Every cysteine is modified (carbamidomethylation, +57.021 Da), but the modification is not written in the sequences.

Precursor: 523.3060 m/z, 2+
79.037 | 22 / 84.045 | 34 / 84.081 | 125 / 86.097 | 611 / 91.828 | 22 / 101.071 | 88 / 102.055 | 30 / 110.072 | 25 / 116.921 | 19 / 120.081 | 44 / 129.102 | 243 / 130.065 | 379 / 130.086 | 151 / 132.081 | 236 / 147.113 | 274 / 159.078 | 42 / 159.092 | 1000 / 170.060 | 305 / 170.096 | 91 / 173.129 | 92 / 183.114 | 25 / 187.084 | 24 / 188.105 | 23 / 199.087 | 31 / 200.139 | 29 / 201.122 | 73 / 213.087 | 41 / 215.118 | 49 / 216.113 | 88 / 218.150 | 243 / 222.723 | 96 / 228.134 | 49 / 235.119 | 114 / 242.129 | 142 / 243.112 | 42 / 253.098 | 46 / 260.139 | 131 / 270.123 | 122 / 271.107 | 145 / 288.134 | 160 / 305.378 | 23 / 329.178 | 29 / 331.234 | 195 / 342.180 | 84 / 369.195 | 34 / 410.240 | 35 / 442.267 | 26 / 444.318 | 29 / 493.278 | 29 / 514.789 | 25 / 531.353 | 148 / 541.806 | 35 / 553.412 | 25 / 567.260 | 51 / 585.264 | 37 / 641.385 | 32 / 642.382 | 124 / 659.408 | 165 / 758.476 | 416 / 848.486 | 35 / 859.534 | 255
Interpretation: WTVQSILAK
Conf.: 99%
Not ruled out: -
Formula: C49H80N12O13; Monoisotopic mass: 1044.5968 Da; Precursor error: +0.6 ppm; Intensity explained: 65%; Cleavages seen: 8 of 8; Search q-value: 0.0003; Precursor neutral mass: 1044.597 Da; Order not fixed by the main ion series: none
Peak assignments: 147.113 (y1), 218.150 (y2), 331.234 (y3), 444.318 (y4), 531.353 (y5), 659.408 (y6), 758.476 (y7), 859.534 (y8), 288.134 (b2), 129.102 (y1-H2O), 130.086 (y1-NH3), 200.139 (y2-H2O), 201.122 (y2-NH3), 642.382 (y6-NH3), 270.123 (b2-H2O), 369.195 (b3-H2O), 585.264 (b5-NH3), 260.139 (a2), 514.789 (p-NH3 2+), 228.134 (int(VQ)), 442.267 (int(QSIL)), 84.045 (immonium Q-NH3), 84.081 (immonium K-NH3), 86.097 (immonium L/I), 101.071 (immonium Q), 159.092 (immonium W)

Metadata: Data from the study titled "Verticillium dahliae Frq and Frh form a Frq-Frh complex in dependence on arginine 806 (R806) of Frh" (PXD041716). Sample species: Verticillium dahliae JR2. Conditions of this sample: strain: JR2; material: mycelium; medium: simulated xylem medium; time: 2 days; extract: GFP pull-down eluate. Peptides were generated by digestion with trypsin. Spectra from Q Exactive HF. Fragments with a clear isotope pattern were recalculated as singly charged ions.